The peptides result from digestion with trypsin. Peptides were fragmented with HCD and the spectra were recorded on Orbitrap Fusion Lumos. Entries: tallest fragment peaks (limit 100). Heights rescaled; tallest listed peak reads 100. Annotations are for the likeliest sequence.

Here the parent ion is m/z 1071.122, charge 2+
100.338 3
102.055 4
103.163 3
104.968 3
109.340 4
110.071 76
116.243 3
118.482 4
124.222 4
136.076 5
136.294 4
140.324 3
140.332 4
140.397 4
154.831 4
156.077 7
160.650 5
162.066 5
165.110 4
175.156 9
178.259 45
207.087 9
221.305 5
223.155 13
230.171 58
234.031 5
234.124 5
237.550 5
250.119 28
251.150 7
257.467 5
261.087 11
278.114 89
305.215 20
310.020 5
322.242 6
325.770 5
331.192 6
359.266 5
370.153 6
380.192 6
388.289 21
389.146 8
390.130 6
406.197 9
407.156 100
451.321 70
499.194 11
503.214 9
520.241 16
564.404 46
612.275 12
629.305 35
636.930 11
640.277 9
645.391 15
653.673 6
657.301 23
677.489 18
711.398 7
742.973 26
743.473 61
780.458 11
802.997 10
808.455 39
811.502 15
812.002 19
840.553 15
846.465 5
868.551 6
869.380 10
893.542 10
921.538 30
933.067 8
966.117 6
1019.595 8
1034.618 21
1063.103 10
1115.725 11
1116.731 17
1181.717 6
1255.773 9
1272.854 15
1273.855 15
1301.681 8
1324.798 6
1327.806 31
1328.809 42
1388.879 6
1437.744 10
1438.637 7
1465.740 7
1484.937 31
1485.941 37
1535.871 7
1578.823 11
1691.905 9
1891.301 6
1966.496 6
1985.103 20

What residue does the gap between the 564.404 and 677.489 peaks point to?
Gap 113.085: leucine or isoleucine (L/I), residue mass 113.084.

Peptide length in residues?
Its length is 12 residues.

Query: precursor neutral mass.
2140.229 Da, which is the difference m/z − 1.00728 multiplied by 2.

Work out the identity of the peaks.
- y1, 451.321
- y2, 564.404
- y3, 677.489
- y4, 840.553
- y5, 1272.854
- y7, 1484.937
- y7++, 742.973
- y8++, 811.502
- b2, 278.114
- b3, 407.156
- b4, 520.241
- b5, 657.301
- b7, 869.380
- b8, 1301.681
- b2-NH3, 261.087
- b3-H2O, 389.146
- b3-NH3, 390.130
- b4-NH3, 503.214
- b5-NH3, 640.277
- a2, 250.119
- a5, 629.305
- int LH-CO, 223.155
- int LH, 251.150
- int ELH, 380.192
- int YEL, 406.197
- int PDK(tmtpro), 645.391
- int DK(tmtpro)Y, 711.398
- int PDK(tmtpro)Y, 808.455
- int PDK(tmtpro)YI, 921.538
- int PDK(tmtpro)YIL, 1034.618
- immonium E, 102.055
- immonium H, 110.071
- immonium Y, 136.076
- intact tag, 305.215
- y8++ 13C, 812.002
- y5 13C, 1273.855
- y7 13C, 1485.941

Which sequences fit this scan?
NYELHPDK(tmtpro)YILK(tmtpro), firm, 99%

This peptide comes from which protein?
Cathepsin D (Ctsd, P18242), residues 344 to 355 (shared; other genes: 1).